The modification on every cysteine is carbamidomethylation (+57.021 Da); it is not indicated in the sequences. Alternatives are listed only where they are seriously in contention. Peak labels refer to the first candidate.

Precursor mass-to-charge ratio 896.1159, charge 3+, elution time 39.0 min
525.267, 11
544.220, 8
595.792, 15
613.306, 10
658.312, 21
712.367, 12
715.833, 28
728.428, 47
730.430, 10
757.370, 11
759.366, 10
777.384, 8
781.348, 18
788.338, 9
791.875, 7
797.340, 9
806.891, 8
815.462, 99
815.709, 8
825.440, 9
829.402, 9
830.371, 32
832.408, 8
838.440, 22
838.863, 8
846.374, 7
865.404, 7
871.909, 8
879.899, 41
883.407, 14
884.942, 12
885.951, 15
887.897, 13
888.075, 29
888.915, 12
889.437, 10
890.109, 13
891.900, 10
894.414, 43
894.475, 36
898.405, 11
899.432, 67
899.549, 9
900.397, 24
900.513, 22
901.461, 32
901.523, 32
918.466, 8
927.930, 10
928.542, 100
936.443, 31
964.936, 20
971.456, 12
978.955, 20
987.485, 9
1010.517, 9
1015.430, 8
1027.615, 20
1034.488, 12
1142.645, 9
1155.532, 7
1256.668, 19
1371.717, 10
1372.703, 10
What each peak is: nothing assigned
Putative peptide: none found

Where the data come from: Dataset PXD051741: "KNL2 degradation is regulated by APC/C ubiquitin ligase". The material is from Arabidopsis thaliana. The peptides come from proteins digested with trypsin. The instrument used was maXis.